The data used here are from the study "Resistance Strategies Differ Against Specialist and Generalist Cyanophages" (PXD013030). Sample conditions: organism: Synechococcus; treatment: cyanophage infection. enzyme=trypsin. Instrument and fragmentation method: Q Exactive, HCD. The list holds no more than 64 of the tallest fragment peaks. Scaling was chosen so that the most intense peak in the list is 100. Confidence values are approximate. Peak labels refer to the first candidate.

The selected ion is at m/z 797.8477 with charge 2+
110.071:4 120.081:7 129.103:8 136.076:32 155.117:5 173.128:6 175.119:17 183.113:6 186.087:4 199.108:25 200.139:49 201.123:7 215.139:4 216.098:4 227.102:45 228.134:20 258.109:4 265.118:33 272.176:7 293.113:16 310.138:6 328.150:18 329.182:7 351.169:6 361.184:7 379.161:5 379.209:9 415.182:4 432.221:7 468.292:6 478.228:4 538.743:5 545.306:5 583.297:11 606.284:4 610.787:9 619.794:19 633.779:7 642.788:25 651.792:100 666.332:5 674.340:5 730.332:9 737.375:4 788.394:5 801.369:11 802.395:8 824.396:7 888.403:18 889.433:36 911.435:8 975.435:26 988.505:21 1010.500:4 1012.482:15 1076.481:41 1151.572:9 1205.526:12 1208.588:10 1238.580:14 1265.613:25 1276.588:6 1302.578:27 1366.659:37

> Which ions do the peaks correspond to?
120.081 = imm. F; 136.076 = imm. Y; 175.119 = y1; 199.108 = int EP-28; 227.102 = int EP; 265.118 = a2; 293.113 = b2; 310.138 = int PET-18; 328.150 = int PET; 379.209 = y3; 415.182 = int PETS; 538.743 = y10^2; 583.297 = y5; 619.794 = y12-64^2; 642.788 = y12-18^2; 651.792 = y12^2; 666.332 = y6-64; 730.332 = y6; 737.375 = y7-64; 801.369 = y7; 888.403 = y8; 911.435 = y9-64; 975.435 = y9; 1012.482 = y10-64; 1076.481 = y10; 1205.526 = y11; 1238.580 = y12-64; 1302.578 = y12

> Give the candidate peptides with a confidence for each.
YEPETSSAM(ox)GFGFR (prob. 0.99)

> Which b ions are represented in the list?
b2.

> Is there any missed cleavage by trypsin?
No, none.

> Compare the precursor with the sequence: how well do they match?
The expected m/z is 797.8458, making the error +2.4 ppm.